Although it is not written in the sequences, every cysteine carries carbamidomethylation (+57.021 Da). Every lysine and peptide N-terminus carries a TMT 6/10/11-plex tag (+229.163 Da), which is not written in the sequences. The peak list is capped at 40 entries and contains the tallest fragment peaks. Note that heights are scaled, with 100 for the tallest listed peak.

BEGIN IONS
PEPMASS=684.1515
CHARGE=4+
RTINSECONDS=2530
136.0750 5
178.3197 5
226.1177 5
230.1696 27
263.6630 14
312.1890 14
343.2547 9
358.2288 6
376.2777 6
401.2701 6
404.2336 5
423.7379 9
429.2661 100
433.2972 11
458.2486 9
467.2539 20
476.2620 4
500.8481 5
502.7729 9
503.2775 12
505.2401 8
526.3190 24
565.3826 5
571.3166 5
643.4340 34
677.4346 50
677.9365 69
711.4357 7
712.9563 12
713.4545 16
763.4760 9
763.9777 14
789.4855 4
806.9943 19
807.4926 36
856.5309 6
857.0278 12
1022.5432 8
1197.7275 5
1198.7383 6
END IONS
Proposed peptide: AGAPPPSGSAVSTAPQQKPIGK [99%]
Mods: only the fixed ones | Monoisotopic mass: 2732.5793 Da | Bond coverage: 12 of 21 | Protein match: SRSF protein kinase 2 (SRPK2, P78362) | Residues: 242-263 | Protein's organism: Homo sapiens | Order taken from the database: A1-G2, P5-A10, P15-Q17, P19-I20
Peaks accounted for:
376.28 y1
433.30 y2
643.43 y4
500.85 y5++
677.43 y8++
712.96 y9++
763.48 y10++
806.99 y11++
856.53 y12++
358.23 b2
429.27 b3
526.32 b4
1022.54 b10
401.27 a3
226.12 internal PQ
711.44 internal PQQK
230.17 cleaved tag
677.94 y8++ 13C
713.45 y9++ 13C
763.98 y10++ 13C
807.49 y11++ 13C
857.03 y12++ 13C

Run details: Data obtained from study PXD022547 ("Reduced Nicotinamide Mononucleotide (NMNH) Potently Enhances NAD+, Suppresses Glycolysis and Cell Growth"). Organism of origin: Homo sapiens. Protease used: trypsin. The instrument was Orbitrap Fusion Lumos, and the fragmentation method was HCD.